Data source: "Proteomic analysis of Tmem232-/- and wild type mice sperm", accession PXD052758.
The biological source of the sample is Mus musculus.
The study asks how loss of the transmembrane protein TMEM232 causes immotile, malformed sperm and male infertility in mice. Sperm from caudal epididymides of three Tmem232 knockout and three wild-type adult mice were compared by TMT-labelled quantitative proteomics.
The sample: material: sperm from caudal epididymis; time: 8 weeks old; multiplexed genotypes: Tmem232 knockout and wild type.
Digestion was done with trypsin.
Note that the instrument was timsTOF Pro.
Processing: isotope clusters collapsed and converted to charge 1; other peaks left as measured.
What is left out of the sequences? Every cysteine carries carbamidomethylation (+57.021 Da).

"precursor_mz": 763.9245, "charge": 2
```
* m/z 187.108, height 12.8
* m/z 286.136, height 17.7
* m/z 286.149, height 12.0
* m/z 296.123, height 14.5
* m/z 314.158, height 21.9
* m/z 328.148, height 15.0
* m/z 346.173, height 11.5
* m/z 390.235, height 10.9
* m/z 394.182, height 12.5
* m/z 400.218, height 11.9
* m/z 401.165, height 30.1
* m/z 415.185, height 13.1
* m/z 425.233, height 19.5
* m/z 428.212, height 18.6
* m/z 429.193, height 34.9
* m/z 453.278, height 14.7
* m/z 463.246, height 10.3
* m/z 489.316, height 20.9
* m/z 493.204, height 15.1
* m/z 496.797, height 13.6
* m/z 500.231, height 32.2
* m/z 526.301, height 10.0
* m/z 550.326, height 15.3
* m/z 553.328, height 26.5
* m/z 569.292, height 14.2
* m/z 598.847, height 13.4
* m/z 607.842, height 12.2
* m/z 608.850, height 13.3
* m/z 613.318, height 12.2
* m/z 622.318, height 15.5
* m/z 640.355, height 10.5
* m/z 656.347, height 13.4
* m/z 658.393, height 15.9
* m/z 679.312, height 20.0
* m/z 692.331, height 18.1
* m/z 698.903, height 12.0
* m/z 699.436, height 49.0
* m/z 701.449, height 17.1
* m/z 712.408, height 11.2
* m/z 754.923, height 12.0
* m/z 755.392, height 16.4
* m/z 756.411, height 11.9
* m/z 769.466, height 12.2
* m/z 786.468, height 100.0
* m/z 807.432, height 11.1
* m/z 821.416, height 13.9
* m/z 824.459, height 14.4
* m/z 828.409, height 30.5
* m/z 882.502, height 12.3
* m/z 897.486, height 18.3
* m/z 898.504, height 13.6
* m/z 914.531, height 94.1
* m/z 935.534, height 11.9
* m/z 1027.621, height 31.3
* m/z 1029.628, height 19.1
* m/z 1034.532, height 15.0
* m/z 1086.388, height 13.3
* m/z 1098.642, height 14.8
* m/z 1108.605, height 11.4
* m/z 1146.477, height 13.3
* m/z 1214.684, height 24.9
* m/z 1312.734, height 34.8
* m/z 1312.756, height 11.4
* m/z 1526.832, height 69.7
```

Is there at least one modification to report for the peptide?
No, none.

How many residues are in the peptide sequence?
Its length is 14 residues.

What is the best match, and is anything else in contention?
DVVDALQSPLVDKK
Confidence: firm, 99%

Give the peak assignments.
a2 187.108; y3 390.235; ALQS internal 400.218; DALQ internal 428.212; b4 429.193; b5 500.231; b6 613.318; y6 699.436; parent-H2O²⁺ 754.923; y7 786.468; b8 828.409; y8 914.531; y9 1027.621; y10 1098.642; y12 1312.756; parent 1526.832